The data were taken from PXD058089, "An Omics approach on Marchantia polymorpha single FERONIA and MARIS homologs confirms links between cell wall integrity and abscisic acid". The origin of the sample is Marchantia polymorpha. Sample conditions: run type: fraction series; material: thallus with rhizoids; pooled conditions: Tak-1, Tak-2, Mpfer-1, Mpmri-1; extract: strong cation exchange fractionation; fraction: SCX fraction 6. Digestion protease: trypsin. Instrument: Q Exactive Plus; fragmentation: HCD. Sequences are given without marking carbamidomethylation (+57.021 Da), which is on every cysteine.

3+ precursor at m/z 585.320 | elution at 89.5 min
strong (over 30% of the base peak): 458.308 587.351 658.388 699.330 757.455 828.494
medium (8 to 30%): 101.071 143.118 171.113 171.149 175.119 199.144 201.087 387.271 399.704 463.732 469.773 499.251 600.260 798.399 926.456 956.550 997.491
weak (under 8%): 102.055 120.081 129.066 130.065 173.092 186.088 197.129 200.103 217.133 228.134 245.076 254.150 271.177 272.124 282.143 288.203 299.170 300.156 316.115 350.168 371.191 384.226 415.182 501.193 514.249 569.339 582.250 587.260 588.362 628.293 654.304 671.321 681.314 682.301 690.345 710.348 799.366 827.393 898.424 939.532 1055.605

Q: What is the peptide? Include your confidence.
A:
* VVGQDEAVQAVAEAVLR (99%)

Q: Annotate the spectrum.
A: 101.07 immonium Q; 102.06 immonium E; 143.12 internal AV-CO; 171.11 internal AV; 171.15 a2; 173.09 internal EA-CO; 175.12 y1; 186.09 internal GQ; 199.14 b2; 200.10 internal QA; 201.09 internal EA; 228.13 internal VQ; 245.08 internal DE; 271.18 y2-NH3; 272.12 internal AEA; 282.14 internal EAV-H2O; 288.20 y2; 299.17 internal AVQ; 300.16 internal EAV; 316.12 internal DEA; 371.19 internal AVAE; 384.23 b4; 387.27 y3; 415.18 internal DEAV; 458.31 y4; 469.77 y9-H2O++; 499.25 b5; 569.34 y5-H2O; 587.35 y5; 628.29 b6; 658.39 y6; 681.31 b7-H2O; 682.30 b7-NH3; 699.33 b7; 757.46 y7; 798.40 b8; 828.49 y8; 926.46 b9; 939.53 y9-NH3; 956.55 y9; 997.49 b10

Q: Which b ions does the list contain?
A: b2, b4, b5, b6, b7, b8, b9 and b10.